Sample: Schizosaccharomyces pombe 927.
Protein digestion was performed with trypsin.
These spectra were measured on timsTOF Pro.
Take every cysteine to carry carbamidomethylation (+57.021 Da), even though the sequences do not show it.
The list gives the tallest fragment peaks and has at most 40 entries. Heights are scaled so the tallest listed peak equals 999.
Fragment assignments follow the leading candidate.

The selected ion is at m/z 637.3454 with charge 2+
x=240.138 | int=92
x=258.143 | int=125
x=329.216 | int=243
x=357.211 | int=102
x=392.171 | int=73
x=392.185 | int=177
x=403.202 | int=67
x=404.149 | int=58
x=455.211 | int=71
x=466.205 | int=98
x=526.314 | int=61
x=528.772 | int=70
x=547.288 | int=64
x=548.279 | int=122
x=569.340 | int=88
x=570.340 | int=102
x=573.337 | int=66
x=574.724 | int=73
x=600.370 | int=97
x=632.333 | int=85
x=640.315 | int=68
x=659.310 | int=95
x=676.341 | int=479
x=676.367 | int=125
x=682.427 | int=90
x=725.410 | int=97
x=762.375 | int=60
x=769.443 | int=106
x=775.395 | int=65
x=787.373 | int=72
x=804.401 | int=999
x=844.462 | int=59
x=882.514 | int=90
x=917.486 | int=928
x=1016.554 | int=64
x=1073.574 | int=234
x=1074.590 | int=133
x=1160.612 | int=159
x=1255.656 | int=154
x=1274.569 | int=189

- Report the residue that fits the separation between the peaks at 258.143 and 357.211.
  A residue mass of 99.068, that of valine (V), matches the observed gap of 99.068.

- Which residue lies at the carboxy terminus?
  Phenylalanine (F)

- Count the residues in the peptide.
  The peptide is 11 residues long.

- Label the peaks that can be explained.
  240.138 → b3-H2O
258.143 → b3
329.216 → a4
357.211 → b4
392.185 → y3
528.772 → y9-NH3++
548.279 → y4
659.310 → y5-NH3
676.341 → y5
787.373 → y6-NH3
804.401 → y6
882.514 → b8
917.486 → y7
1016.554 → y8
1073.574 → y9
1160.612 → y10

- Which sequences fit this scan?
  {"LSGVLQQRPEF": 0.99}

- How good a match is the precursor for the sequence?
  Theoretical m/z 637.3486; mass error -5.0 ppm.

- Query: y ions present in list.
  y3, y4, y5, y6, y7, y8, y9 and y10.